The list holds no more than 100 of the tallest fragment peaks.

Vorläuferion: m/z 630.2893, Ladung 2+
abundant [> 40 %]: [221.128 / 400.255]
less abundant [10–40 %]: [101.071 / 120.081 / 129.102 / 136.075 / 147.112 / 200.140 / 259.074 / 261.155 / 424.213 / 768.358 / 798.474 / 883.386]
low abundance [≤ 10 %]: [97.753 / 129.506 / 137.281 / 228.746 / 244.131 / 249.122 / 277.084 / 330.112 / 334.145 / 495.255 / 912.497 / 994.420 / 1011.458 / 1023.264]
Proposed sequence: TFQDWSAYNK (0.99)
Calculated monoisotopic mass: 1258.5619 Da
Explained intensity: 56%
Cleavages seen: 7 of 9
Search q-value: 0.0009
From protein: Thiol-disulfide isomerase or thioredoxin (SAMN05444388_10221, A0A1M5IB72)
Location: 36-45
Organism: Flavobacterium johnsoniae
Order taken from the database: T1-F2, W5-S6
Annotated peaks: y1+ = 147.112, y2+ = 261.155, y3+ = 424.213, y4+ = 495.255, y6+ = 768.358, y7+ = 883.386, y8+ = 1011.458, b2+ = 249.122, y1-H2O+ = 129.102, y2-NH3+ = 244.131, y8-NH3+ = 994.420, a2+ = 221.128, imm(Q) = 101.071, imm(F) = 120.081, imm(Y) = 136.075

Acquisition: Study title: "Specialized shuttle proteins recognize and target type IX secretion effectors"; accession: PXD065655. Sample origin: Flavobacterium johnsoniae. Sample conditions: strain: CJ1827 (streptomycin-resistant derivative of ATCC 17061); material: cell lysate; medium: Casitone Yeast Extract (CYE); extract: anti-GFP co-immunoprecipitation after DSSO cross-linking. Peptides were generated by digestion with trypsin. The experiment used Q Exactive Plus as its mass spectrometer. These are deconvoluted peaks, so an ion of higher charge, the precursor included, can appear at its 1+ m/z.